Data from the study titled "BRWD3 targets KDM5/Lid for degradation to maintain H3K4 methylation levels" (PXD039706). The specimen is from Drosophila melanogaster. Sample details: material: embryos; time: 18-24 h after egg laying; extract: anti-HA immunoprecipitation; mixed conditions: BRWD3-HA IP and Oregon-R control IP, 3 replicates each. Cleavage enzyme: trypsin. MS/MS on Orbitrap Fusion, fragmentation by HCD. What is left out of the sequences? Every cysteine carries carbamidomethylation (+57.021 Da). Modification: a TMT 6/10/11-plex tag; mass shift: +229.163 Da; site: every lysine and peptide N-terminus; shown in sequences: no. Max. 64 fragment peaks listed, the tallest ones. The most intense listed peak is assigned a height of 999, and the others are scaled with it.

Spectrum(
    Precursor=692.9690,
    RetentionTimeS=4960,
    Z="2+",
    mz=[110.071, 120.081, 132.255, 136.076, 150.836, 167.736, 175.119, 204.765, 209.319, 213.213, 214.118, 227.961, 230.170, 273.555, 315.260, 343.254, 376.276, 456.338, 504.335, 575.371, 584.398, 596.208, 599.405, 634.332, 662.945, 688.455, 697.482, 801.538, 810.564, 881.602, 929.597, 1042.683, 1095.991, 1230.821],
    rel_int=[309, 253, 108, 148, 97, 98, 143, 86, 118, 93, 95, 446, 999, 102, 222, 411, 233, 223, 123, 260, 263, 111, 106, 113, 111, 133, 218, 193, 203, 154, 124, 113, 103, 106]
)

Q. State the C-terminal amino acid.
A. It is lysine (K).

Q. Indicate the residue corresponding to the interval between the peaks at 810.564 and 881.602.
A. The gap equals 71.038 and corresponds to alanine (A), which has a residue mass of 71.037.

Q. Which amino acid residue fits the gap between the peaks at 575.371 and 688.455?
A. With a residue mass of 113.084, leucine or isoleucine (L/I) matches the gap of 113.084.

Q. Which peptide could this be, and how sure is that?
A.
1. IIQLLAQK | 0.99

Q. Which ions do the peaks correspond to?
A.
cleaved tag	230.170
b1	343.254
b3	584.398
y3	575.371
y1	376.276
b2	456.338
a1	315.260
b4	697.482
b5	810.564
y5	801.538
b6	881.602
y4	688.455
y6	929.597
y2	504.335
y7	1042.683

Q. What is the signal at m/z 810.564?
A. At m/z 810.564: b5, corresponding to the first 5 residues (IIQLL), charge 1+.

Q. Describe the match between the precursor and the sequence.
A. Calculated m/z: 692.9682; error: +1.1 ppm.

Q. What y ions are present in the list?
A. y1, y2, y3, y4, y5, y6 and y7.